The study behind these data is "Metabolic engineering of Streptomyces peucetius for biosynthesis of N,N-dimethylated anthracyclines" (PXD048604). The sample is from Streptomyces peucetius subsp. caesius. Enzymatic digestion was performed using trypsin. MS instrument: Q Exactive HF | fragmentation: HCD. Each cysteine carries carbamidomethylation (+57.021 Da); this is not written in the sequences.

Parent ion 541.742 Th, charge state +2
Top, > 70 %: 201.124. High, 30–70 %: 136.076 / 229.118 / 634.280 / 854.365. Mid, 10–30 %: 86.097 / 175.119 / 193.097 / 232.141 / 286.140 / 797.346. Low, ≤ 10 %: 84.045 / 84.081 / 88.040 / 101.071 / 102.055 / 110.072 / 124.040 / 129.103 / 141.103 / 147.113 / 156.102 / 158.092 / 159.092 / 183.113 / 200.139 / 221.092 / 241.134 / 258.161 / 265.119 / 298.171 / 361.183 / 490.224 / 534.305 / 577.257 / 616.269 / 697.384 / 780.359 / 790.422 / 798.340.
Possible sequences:
  DLGYGSEEGR (confidence 99%)
Modified residues: none; Calculated mass: 1081.4676 Da; Explained intensity: 82%; Cleavages seen: 8 of 9; Residues the ladder does not order: D1-L2
Peak assignments: imm E-H2O 84.045 | imm L/I 86.097 | a1 88.040 | imm E 102.055 | imm Y 136.076 | y1-NH3 158.092 | y1 175.119 | int(GY-CO) 193.097 | a2 201.124 | int(GY) 221.092 | b2 229.118 | y2 232.141 | b3 286.140 | y3 361.183 | y4 490.224 | y5 577.257 | y6-H2O 616.269 | y6 634.280 | y7 797.346 | y8 854.365